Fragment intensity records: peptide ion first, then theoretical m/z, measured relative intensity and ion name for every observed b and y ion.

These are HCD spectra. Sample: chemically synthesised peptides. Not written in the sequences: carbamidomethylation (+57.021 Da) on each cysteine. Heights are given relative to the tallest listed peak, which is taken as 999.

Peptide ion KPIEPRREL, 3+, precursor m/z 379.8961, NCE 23
(209.126,2) "y3++" / (226.155,4) "b2"
(335.703,346) "y5++" / (339.239,1) "b3"
(400.225,5) "y6++" / (417.246,2) "y3"
(456.767,38) "y7++" / (468.282,55) "b4"
(505.293,999) "y8++" / (670.399,2) "y5"

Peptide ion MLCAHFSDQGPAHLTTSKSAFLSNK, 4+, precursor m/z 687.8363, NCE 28
(131.081,80) "y2++" / (147.113,295) "y1"
(245.132,266) "b2" / (261.156,161) "y2"
(348.188,144) "y3" / (405.162,137) "b3"
(461.272,144) "y4" / (534.626,120) "y15+++"
(592.320,159) "y11++" / (596.320,999) "y17+++"
(608.340,326) "y5" / (648.862,92) "y12++"
(714.335,144) "b20+++" / (726.811,108) "b13++"
(758.382,326) "y21+++" / (763.358,97) "b21+++"
(766.409,533) "y7" / (782.061,92) "y22+++"
(783.353,95) "b14++" / (829.947,202) "y16++"
(830.063,143) "b23+++" / (833.877,89) "b15++"
(835.404,731) "y23+++" / (873.099,319) "y24+++"
(884.401,107) "b16++" / (927.917,171) "b17++"
(962.386,168) "b8" / (1068.540,190) "y20++"
(1082.584,83) "y10" / (1147.466,102) "b10"
(1183.632,117) "y11" / (1315.556,70) "b12"

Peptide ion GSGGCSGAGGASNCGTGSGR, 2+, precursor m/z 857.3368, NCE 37
(145.061,51) "b2" / (175.119,93) "y1"
(202.082,123) "b3" / (232.140,143) "y2"
(259.104,109) "b4" / (319.172,122) "y3"
(376.194,366) "y4" / (419.134,80) "b5"
(477.242,163) "y5" / (534.263,322) "y6"
(694.294,267) "y7" / (808.337,306) "y8"
(895.369,460) "y9" / (966.406,227) "y10"
(1023.427,467) "y11" / (1080.449,999) "y12"
(1151.486,320) "y13" / (1208.507,799) "y14"
(1295.539,362) "y15"

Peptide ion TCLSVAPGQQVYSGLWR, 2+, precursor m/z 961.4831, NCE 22
(175.119,37) "y1" / (262.086,112) "b2"
(361.198,49) "y2" / (375.170,128) "b3"
(462.202,92) "b4" / (474.282,10) "y3"
(531.304,32) "y4" / (561.270,112) "b5"
(618.336,73) "y5" / (632.307,294) "b6"
(645.833,95) "y11++" / (681.352,91) "y12++"
(729.360,11) "b7" / (730.886,9) "y13++"
(774.402,11) "y14++" / (781.399,90) "y6"
(786.381,6) "b8" / (830.944,42) "y15++"
(880.468,36) "y7" / (910.959,6) "y16++"
(914.440,24) "b9" / (1008.526,45) "y8"
(1042.499,17) "b10" / (1136.585,14) "y9"
(1141.567,33) "b11" / (1193.606,34) "y10"
(1290.659,999) "y11" / (1304.630,17) "b12"
(1361.696,399) "y12" / (1391.662,9) "b13"
(1448.684,3) "b14" / (1460.765,51) "y13"
(1547.797,64) "y14" / (1561.768,11) "b15"
(1660.881,16) "y15" / (1747.847,9) "b16"

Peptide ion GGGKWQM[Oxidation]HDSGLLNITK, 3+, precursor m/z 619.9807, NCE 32
(115.050,59) "b2" / (147.113,497) "y1"
(248.160,999) "y2" / (300.167,124) "b4"
(361.245,150) "y3" / (449.703,105) "b8++"
(486.246,232) "b5" / (507.217,478) "b9++"
(549.301,242) "y10++" / (550.733,60) "b10++"
(579.243,174) "b11++" / (588.372,244) "y5"
(614.305,448) "b6" / (622.819,178) "y11++"
(635.785,641) "b12++" / (686.848,40) "y12++"
(692.327,507) "b13++" / (749.349,974) "b14++"
(758.477,314) "y7" / (761.340,130) "b7"
(779.888,415) "y13++" / (805.891,148) "b15++"
(845.509,620) "y8" / (872.446,117) "y15++"
(960.536,570) "y9" / (1097.595,132) "y10"

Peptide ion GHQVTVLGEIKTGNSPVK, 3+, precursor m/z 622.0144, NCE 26
(147.113,78) "y1" / (195.088,677) "b2"
(246.181,7) "y2" / (323.146,216) "b3"
(343.234,40) "y3" / (368.211,8) "b7++"
(396.722,8) "b8++" / (415.740,75) "y8++"
(422.215,96) "b4" / (430.266,12) "y4"
(461.243,19) "b9++" / (472.282,122) "y9++"
(517.785,8) "b10++" / (523.262,27) "b5"
(536.803,7) "y10++" / (544.309,9) "y5"
(565.314,68) "y11++" / (601.330,83) "y6"
(621.856,255) "y12++" / (632.356,26) "b12++"
(671.390,55) "y13++" / (702.378,271) "y7"
(721.914,317) "y14++" / (735.415,73) "b7"
(761.405,46) "b15++" / (771.448,518) "y15++"
(792.436,44) "b8" / (830.473,157) "y8"
(835.478,999) "y16++" / (859.465,40) "b17++"
(921.479,139) "b9" / (943.557,43) "y9"
(1034.563,65) "b10" / (1072.600,13) "y10"
(1129.621,70) "y11" / (1242.705,32) "y12"
(1442.821,18) "y14"

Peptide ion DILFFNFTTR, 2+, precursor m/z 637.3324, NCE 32
(175.119,131) "y1" / (229.118,883) "b2"
(342.202,381) "b3" / (377.214,143) "y3"
(524.283,273) "y4" / (638.326,437) "y5"
(785.394,925) "y6" / (932.462,999) "y7"
(1045.547,635) "y8"

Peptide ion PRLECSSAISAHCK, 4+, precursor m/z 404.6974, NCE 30
(147.113,418) "y1" / (222.605,112) "y3++"
(248.648,144) "b4++" / (254.161,355) "b2"
(258.123,50) "y4++" / (301.639,147) "y5++"
(307.143,434) "y2" / (328.663,202) "b5++"
(358.181,190) "y6++" / (367.245,77) "b3"
(393.700,131) "y7++" / (415.695,62) "b7++"
(437.215,234) "b12+++" / (437.216,234) "y8++"
(444.202,433) "y3" / (451.213,74) "b8++"
(480.732,73) "y9++" / (496.288,512) "b4"
(515.240,273) "y4" / (602.271,999) "y5"
(656.318,164) "b5" / (715.356,283) "y6"
(786.393,130) "y7" / (830.383,69) "b7"
(873.425,79) "y8" / (901.420,93) "b8"

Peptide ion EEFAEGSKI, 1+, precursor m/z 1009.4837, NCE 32
(259.092,610) "b2" / (260.197,563) "y2"
(347.229,262) "y3" / (404.250,999) "y4"
(406.161,733) "b3" / (477.198,361) "b4"
(533.293,484) "y5" / (604.330,516) "y6"
(606.241,246) "b5" / (663.262,148) "b6"
(750.294,191) "b7" / (751.398,495) "y7"
(878.389,174) "b8" / (880.441,73) "y8"

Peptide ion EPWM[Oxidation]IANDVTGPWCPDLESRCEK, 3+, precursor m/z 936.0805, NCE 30
(147.113,231) "y1" / (461.227,161) "y7++"
(567.266,548) "y9++" / (647.282,355) "y10++"
(673.301,107) "b5" / (679.319,154) "y5"
(788.848,401) "y12++" / (808.362,240) "y6"
(817.359,646) "y13++" / (867.882,448) "y14++"
(917.417,258) "y15++" / (921.446,325) "y7"
(974.930,197) "y16++" / (1031.952,178) "y17++"
(1036.473,180) "y8" / (1067.470,739) "y18++"
(1124.012,377) "y19++" / (1133.526,999) "y9"
(1197.530,133) "y20++" / (1293.556,310) "y10"
(1576.688,137) "y12" / (1633.710,133) "y13"

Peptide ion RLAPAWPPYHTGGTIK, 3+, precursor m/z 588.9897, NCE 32
(147.113,144) "y1" / (260.197,25) "y2"
(341.230,53) "b3" / (348.203,62) "b6++"
(357.201,51) "y7++" / (396.729,43) "b7++"
(438.732,14) "y8++" / (475.287,52) "y5"
(487.259,136) "y9++" / (509.319,623) "b5"
(526.787,71) "b9++" / (535.785,689) "y10++"
(576.335,121) "y6" / (595.317,20) "b10++"
(645.841,17) "b11++" / (695.399,999) "b6"
(702.862,26) "b13++" / (713.394,160) "y7"
(748.388,17) "y14++" / (753.386,17) "b14++"
(876.457,76) "y8" / (973.510,497) "y9"
(1052.568,95) "b9" / (1070.563,218) "y10"

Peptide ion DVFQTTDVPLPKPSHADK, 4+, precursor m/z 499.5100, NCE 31
(147.113,97) "y1" / (215.103,457) "b2"
(262.140,90) "y2" / (327.664,15) "y6++"
(333.177,85) "y3" / (362.171,75) "b3"
(363.873,180) "y10+++" / (391.711,37) "y7++"
(396.896,15) "y11+++" / (440.238,674) "y8++"
(470.236,47) "y4" / (490.230,55) "b4"
(496.780,158) "y9++" / (545.306,999) "y10++"
(557.268,20) "y5" / (591.277,49) "b5"
(594.840,196) "y11++" / (627.335,222) "y17+++"
(652.354,181) "y12++" / (654.321,864) "y6"
(702.878,136) "y13++" / (753.402,172) "y14++"
(782.416,60) "y7" / (807.352,45) "b7"
(879.468,830) "y8" / (992.552,50) "y9"
(1089.605,268) "y10"